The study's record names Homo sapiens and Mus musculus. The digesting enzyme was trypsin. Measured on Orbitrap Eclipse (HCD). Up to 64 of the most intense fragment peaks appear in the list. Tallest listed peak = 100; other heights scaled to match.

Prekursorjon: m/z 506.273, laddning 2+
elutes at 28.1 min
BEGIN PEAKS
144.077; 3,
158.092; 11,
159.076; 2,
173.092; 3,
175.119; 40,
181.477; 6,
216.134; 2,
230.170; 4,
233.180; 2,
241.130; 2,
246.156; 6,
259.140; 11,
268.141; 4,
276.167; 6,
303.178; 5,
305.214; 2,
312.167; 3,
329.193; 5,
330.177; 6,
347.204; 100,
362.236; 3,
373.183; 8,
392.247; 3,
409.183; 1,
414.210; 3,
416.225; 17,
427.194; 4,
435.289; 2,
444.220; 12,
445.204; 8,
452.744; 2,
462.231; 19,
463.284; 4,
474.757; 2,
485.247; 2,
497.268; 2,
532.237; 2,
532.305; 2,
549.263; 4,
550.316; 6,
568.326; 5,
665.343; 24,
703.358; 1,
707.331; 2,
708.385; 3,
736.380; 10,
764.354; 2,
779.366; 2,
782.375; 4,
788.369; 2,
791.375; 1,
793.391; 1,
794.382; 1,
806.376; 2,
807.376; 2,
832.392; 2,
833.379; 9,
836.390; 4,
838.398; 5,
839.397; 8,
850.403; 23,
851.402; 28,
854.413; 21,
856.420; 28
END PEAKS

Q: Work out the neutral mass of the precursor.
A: (m/z − 1.00728) × 2 = 1010.531 Da.

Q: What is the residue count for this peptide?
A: Residue count: 7.

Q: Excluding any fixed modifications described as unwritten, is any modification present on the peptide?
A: Yes, record a TMTpro tag on the N-terminus and deamidation on N4.

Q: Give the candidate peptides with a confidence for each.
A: (tmtpro)-GTSN(deam)ATR
Estimated confidence: firm

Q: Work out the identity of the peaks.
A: 158.09 = y1-17, 173.09 = int. AT, 175.12 = y1, 259.14 = y2-17, 276.17 = y2, 305.21 = whole tag, 329.19 = y3-18, 330.18 = y3-17, 347.20 = y3, 362.24 = b1, 435.29 = a2, 444.22 = y4-18, 445.20 = y4-17, 462.23 = y4, 463.28 = b2, 497.27 = p-18(2+), 532.24 = y5-17, 532.31 = b3-18, 549.26 = y5, 550.32 = b3, 665.34 = b4, 708.39 = a5, 736.38 = b5

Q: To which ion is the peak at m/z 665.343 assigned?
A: The ion b4 gives the peak at m/z 665.343; it corresponds to the first 4 residues (GTSN), charge 1+.